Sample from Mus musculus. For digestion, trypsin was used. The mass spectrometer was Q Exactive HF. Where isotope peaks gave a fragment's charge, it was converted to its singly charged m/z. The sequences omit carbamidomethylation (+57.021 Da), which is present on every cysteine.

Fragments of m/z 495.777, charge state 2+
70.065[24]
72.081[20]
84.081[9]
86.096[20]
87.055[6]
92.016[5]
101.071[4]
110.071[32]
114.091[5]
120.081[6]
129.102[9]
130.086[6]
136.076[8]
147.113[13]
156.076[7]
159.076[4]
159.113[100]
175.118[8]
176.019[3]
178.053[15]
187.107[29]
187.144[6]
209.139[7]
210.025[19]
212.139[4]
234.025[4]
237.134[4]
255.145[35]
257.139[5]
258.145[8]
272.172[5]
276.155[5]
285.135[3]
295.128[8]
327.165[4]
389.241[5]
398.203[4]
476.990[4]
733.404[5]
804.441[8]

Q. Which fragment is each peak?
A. V immonium at 72.081, K-NH3 immonium at 84.081, L/I immonium at 86.096, y1-H2O at 129.102, y1-NH3 at 130.086, y1 at 147.113, internal-AS at 159.076, a2 at 159.113, b2 at 187.107, b3 at 258.145, y2 at 276.155, b4-H2O at 327.165, y3 at 389.241, b5-H2O at 398.203, y7 at 733.404, y8 at 804.441

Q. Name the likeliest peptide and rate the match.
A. {"SVASASVIEK": "99%"}

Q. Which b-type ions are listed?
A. b2 and b3.

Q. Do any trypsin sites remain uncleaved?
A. No.